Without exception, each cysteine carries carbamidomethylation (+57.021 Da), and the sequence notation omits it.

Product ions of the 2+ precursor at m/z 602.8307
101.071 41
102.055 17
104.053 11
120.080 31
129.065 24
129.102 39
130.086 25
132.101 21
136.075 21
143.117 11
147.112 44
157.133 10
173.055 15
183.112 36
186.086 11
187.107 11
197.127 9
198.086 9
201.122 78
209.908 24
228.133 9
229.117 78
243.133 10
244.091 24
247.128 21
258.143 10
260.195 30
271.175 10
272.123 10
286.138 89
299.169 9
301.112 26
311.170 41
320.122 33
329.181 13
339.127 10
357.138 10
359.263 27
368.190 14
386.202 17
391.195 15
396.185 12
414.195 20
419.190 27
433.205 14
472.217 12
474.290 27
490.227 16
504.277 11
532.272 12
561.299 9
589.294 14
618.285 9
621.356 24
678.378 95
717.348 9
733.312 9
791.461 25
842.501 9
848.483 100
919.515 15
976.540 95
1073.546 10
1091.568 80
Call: IDGAGLGFDVLK
How sure: 99%
Mods: none | Calculated mass: 1203.6499 Da | Precursor error: -2.6 ppm | Matched intensity: 73% | Bond coverage: 11 of 11 | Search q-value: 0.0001 | Cleavage: one end was not made by the enzyme
What each peak is: 147.11 is y1, 260.20 is y2, 359.26 is y3, 474.29 is y4, 621.36 is y5, 678.38 is y6, 791.46 is y7, 848.48 is y8, 919.52 is y9, 976.54 is y10, 1091.57 is y11, 229.12 is b2, 286.14 is b3, 414.20 is b5, 129.10 is y1-H2O, 130.09 is y1-NH3, 1073.55 is y11-H2O, 396.19 is b5-H2O, 201.12 is a2, 258.14 is a3, 386.20 is a5, 101.07 is GA-CO internal, 129.07 is GA internal, 173.06 is DG internal, 186.09 is GAG internal, 228.13 is GLG internal, 244.09 is DGA internal, 299.17 is GAGL internal, 301.11 is DGAG internal, 320.12 is GFD internal, 419.19 is GFDV internal, 433.21 is LGFD internal, 120.08 is immonium F

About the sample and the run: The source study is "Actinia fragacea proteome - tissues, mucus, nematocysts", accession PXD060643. The sample analysed here came from Actinia fragacea. Cleavage enzyme: trypsin. Instrument: Q Exactive HF, HCD.